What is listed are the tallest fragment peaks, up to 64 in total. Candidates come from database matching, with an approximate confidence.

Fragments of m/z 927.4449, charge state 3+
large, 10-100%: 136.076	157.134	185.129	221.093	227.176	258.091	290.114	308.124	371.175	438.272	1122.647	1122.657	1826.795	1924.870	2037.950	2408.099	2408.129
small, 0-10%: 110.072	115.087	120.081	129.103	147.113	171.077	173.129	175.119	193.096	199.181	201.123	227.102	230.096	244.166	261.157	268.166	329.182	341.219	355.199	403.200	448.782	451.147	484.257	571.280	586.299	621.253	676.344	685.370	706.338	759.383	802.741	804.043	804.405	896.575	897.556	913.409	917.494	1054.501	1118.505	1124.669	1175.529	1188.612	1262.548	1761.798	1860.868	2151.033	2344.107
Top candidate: LATSPC[Carbamidomethyl]ILVTSEFGWSAHM[Oxidation]EQIMR - 85%
Calculated mass: 2779.3132 Da
Explained intensity: 27%
Bonds covered: 9 of 23
From protein: Heat shock protein 83 (HSP83, P12861)
Protein's organism: Trypanosoma brucei
Measured neutral mass: 2779.313 Da
Residues the ladder does not order: L1-A2, T3-S4, P5-C6, T10-W15, S16-M19, E20-M23
Fragment ions:
2037.950  y17
185.129  b2
371.175  internal-PC[Carbamidomethyl]I
2408.129  y20
1924.870  y16
157.134  a2
120.081  imm F
913.409  y15^2+
484.257  internal-PC[Carbamidomethyl]IL
355.199  b4-H2O
175.119  y1
1118.505  y9
1860.868  y16-CH4SO
2344.107  y20-CH4SO
759.383  y6-CH4SO
1761.798  y15-CH4SO
2151.033  y18
268.166  b3-H2O
110.072  imm H
676.344  y5

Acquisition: Derived from Trypanosoma brucei. Experimental condition: material: cells; time: bloodstream form. The peptides result from digestion with trypsin. Instrument of acquisition: Q Exactive. Fragment m/z values are singly charged equivalents where a charge could be assigned, and as recorded otherwise.